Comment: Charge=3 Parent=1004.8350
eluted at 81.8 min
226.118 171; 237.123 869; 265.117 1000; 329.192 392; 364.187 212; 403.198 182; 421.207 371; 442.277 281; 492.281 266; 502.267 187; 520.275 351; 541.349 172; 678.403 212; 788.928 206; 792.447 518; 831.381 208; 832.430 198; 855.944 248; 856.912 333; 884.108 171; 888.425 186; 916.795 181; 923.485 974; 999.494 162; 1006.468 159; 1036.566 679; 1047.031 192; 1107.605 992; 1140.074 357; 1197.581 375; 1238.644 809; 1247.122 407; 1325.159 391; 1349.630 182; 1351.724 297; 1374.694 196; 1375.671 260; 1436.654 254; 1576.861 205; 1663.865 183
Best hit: TYVGVVDGEKEGDSPQLMAIMNHVLGPR
Match confidence: 99%
Mods: none; Formula: C130H210N36O42S2; Mass error: -0.4 ppm; Matched intensity: 89%; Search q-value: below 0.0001; Protein match: Villin-1 (Vil1, Q62468); Residues: 206-233
Labelled peaks: 226.12 [int. PQ], 237.12 [a2], 265.12 [b2], 329.19 [y3], 364.19 [b3], 403.20 [b4-H2O], 421.21 [b4], 442.28 [y4], 492.28 [a5], 502.27 [b5-H2O], 520.28 [b5], 541.35 [y5], 678.40 [y6], 788.93 [y14++], 792.45 [y7], 831.38 [b16++], 832.43 [y15++], 916.80 [y26+++], 923.49 [y8], 1036.57 [y9], 1047.03 [y19++], 1107.61 [y10], 1140.07 [y21++], 1197.58 [y22++], 1238.64 [y11], 1247.12 [y23++], 1325.16 [y25++], 1349.63 [b13], 1351.72 [y12], 1374.69 [y26++], 1436.65 [b14], 1576.86 [y14], 1663.87 [y15]

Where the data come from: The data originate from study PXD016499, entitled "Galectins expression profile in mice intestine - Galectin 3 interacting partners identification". Organism(s): Mus musculus. Digest: trypsin. Fragmentation technique: HCD.